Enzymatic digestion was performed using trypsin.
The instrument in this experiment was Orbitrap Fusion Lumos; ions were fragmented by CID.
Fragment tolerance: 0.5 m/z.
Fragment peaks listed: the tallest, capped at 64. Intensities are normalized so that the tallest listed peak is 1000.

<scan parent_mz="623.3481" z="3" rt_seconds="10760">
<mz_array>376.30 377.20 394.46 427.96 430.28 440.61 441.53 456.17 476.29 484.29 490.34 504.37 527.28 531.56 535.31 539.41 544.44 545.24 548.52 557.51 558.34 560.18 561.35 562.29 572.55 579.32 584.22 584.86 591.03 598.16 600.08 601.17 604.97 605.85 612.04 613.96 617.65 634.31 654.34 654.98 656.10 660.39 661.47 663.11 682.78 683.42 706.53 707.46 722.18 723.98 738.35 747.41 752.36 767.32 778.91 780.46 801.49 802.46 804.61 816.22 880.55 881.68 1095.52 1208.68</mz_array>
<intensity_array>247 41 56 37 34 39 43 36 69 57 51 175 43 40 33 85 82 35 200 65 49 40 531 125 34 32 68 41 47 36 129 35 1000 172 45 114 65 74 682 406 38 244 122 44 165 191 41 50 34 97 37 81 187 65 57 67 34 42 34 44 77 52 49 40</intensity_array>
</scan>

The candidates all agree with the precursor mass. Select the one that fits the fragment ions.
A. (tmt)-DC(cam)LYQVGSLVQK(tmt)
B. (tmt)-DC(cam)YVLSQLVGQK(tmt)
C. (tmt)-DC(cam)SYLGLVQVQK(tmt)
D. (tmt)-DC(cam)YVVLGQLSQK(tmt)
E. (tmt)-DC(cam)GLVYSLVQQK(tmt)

B fits best.

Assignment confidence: 99%
Marked peaks: y1 = 376.30 | y2 = 504.37 | y3 = 561.35 | y4 = 660.39 | b4 = 767.32 | b5 = 880.55 | b6(2+) = 484.29 | b7 = 1095.52 | b7(2+) = 548.52 | b8 = 1208.68 | b8(2+) = 604.97 | b9(2+) = 654.34 | y3-17 = 544.44 | b7-18(2+) = 539.41 | b10(2+) or y10(2+) = 682.78 | y1 M+1 = 377.20 | y3 M+1 = 562.29 | y4 M+1 = 661.47 | b5 M+1 = 881.68